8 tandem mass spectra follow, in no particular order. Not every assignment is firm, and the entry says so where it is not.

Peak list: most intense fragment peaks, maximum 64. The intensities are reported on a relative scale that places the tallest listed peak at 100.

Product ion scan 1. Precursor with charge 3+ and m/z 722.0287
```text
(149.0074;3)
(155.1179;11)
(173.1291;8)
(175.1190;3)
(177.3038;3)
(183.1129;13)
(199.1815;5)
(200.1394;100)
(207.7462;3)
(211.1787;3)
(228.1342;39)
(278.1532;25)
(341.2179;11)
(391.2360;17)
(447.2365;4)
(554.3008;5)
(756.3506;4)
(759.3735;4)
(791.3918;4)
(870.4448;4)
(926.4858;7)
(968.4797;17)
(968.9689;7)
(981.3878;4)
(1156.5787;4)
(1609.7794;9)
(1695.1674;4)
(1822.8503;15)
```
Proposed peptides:
- NLLSDRNGHTELC[Carbamidomethyl]VYLMK at M+1: fairly high
Explained peaks:
200.1394,a2
228.1342,b2
278.1532,y2
341.2179,b3
391.2360,y3
554.3008,y4
870.4448,b8
926.4858,y7
968.4797,y16++
1156.5787,y9
1609.7794,b14
1822.8503,y15

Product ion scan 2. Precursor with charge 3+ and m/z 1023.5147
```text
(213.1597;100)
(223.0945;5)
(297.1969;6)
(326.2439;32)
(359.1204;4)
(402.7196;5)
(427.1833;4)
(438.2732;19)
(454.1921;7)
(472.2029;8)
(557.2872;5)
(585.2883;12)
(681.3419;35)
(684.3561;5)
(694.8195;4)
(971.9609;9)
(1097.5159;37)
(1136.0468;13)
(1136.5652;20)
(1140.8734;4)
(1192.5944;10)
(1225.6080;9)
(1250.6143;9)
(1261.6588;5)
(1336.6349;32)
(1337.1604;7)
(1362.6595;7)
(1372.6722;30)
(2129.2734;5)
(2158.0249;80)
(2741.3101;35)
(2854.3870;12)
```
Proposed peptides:
- LVLAGDDLLSQFGGTAFHKGMIDFMVER at M+1: low
- LVLAGDDLLSQ[Deamidated]FGGTAFHKGMIDFMVER: very low
The extra dalton could be deamidation or an isotope peak.
Explained peaks (first sequence):
213.1597,b2
326.2439,b3
359.1204,internal AGDD
681.3419,y5
684.3561,b7
971.9609,y17++
1097.5159,y9
1136.0468,y20++
1192.5944,y21++
1225.6080,y10
1362.6595,y11
2158.0249,y19

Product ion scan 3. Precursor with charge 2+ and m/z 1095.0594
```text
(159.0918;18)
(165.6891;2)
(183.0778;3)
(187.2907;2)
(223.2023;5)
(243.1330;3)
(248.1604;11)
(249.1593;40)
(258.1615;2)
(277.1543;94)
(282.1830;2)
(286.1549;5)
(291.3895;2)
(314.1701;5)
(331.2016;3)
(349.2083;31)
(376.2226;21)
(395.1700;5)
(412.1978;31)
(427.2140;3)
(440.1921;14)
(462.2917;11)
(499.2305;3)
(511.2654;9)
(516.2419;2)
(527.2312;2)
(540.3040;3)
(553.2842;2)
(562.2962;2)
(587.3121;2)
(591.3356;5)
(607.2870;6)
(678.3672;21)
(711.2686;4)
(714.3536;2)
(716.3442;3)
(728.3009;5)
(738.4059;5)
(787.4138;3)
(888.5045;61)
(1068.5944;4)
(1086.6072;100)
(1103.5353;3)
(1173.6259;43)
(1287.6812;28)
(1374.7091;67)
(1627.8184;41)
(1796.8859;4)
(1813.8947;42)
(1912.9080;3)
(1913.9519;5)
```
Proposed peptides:
- IYVWN[Ammonia-loss]GVSNSPTPLSEITTK: medium
Explained peaks:
159.0918,W immonium
243.1330,internal EI
248.1604,y2
249.1593,a2
258.1615,internal VW-CO
277.1543,b2
286.1549,internal VW
331.2016,y3-H2O
349.2083,y3
376.2226,b3
440.1921,internal VWN[Ammonia-loss]G
462.2917,y4
540.3040,internal PLSEI
562.2962,b4
591.3356,y5
678.3672,y6
716.3442,b6
888.5045,y8
1068.5944,y10-H2O
1086.6072,y10
1173.6259,y11
1287.6812,y12
1374.7091,y13
1627.8184,y16
1796.8859,y17-NH3
1813.8947,y17

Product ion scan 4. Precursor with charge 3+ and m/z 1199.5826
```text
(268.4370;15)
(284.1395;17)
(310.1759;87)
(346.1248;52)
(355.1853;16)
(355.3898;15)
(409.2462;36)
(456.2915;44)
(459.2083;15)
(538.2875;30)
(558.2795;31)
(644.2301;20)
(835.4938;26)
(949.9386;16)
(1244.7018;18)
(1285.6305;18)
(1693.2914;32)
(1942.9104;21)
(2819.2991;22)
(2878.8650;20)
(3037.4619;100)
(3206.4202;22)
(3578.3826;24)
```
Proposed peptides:
- VLSEEPWSVLGKQQQHDDMSSYSELLAEVYK at M+1: low
Explained peaks:
310.1759,y2
346.1248,internal SEE
409.2462,y3
459.2083,internal LSEE
538.2875,y4
558.2795,b5
835.4938,y7

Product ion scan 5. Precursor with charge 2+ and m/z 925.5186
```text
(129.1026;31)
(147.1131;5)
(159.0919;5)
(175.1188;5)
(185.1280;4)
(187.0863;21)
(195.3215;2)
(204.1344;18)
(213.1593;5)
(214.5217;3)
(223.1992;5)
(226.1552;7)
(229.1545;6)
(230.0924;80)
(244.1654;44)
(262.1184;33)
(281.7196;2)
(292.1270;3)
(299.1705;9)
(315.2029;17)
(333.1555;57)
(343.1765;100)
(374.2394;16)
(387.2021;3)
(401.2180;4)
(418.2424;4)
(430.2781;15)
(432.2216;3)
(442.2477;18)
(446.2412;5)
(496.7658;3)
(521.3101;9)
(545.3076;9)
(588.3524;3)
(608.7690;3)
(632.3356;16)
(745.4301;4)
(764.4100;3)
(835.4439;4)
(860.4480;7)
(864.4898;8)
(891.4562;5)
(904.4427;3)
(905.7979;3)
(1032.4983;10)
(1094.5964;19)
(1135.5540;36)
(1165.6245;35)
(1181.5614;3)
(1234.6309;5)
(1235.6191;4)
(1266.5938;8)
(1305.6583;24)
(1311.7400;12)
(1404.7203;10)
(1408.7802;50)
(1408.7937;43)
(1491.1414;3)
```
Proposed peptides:
- [Carbamyl]-WIVPPKDVDVIMVAPK: fairly high
Explained peaks:
129.1026,y1-H2O
147.1131,y1
159.0919,W immonium
226.1552,y2-H2O
230.0924,b1
244.1654,y2
315.2029,y3
343.1765,b2
442.2477,b3
545.3076,y5
745.4301,y14-H2O++
1311.7400,y12
1408.7802,y13

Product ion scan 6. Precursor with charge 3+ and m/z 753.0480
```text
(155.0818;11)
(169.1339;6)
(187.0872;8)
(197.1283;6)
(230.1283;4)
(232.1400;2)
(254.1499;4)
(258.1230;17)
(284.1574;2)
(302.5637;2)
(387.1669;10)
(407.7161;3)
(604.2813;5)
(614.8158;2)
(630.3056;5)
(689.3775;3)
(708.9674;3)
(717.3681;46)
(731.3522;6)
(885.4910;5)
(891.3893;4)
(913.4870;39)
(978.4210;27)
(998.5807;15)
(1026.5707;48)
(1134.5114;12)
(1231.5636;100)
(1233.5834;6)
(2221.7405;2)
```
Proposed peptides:
- [Carbamyl]-RFAEGLPVLPGVSC[Carbamidomethyl]TGGFHGR: medium
Explained peaks:
155.0818,internal PG
169.1339,internal PV-CO
197.1283,internal PV
232.1400,y2
254.1499,internal PGV
407.7161,b7++
604.2813,b5
630.3056,y6
717.3681,b6
731.3522,y7
885.4910,a8
891.3893,y8
913.4870,b8
978.4210,y9
998.5807,a9
1026.5707,b9
1134.5114,y11
1231.5636,y12

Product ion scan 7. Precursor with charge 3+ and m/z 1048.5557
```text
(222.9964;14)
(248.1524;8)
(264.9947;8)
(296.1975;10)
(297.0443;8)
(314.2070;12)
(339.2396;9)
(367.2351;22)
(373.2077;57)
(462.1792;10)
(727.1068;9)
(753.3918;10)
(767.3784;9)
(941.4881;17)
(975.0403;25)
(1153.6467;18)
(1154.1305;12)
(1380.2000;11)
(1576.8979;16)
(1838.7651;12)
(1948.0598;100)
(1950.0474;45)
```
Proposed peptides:
- LVTASSDYGTTVPAVVEKGNLVGVQFHPEK at M+1: low
Explained peaks:
296.1975,b3-H2O
314.2070,b3
367.2351,b4-H2O
373.2077,y3
767.3784,y6-H2O
941.4881,y8
1948.0598,y18

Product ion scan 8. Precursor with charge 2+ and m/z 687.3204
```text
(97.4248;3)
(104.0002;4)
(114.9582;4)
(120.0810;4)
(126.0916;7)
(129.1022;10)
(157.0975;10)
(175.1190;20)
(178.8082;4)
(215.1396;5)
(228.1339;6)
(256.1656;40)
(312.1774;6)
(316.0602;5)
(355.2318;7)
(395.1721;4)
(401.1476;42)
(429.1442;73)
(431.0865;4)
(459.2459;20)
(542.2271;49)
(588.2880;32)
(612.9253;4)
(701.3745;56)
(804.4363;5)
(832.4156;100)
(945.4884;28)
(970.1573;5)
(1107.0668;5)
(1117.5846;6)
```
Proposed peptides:
- C[Pyro-carbamidomethyl]GDLLMLEFHR: medium
Explained peaks:
120.0810,F immonium
175.1190,y1
312.1774,y2
316.0602,b3
401.1476,a4
429.1442,b4
459.2459,y3
542.2271,b5
588.2880,y4
701.3745,y5
832.4156,y6
945.4884,y7

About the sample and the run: The sample was obtained from Nitrososphaera viennensis EN76. Digest: trypsin. The instrument in this experiment was Q Exactive Plus. Processing: isotope clusters collapsed and converted to charge 1; other peaks left as measured.